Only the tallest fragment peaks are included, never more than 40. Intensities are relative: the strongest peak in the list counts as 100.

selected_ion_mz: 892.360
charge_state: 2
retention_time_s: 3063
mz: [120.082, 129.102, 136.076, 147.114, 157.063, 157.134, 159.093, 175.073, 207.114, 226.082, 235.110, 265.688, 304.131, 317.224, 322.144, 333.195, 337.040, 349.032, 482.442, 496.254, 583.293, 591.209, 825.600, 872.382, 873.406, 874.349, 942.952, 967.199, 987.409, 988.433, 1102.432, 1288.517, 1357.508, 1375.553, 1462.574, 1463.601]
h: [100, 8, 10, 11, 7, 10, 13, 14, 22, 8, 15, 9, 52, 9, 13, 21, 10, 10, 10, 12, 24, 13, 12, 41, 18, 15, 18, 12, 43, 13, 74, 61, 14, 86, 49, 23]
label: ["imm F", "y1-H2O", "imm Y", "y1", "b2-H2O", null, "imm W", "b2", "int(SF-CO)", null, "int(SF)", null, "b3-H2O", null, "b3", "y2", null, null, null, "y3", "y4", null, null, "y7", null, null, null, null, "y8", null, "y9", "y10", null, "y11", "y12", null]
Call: SSFSSWDDSSDSYWK 0.90
Mods: none | Theoretical neutral mass: 1782.7009 Da | Cleavages seen: 11 of 14 | Observed mass: 1782.705 Da

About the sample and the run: Material from Homo sapiens was analysed. Fragmented using HCD.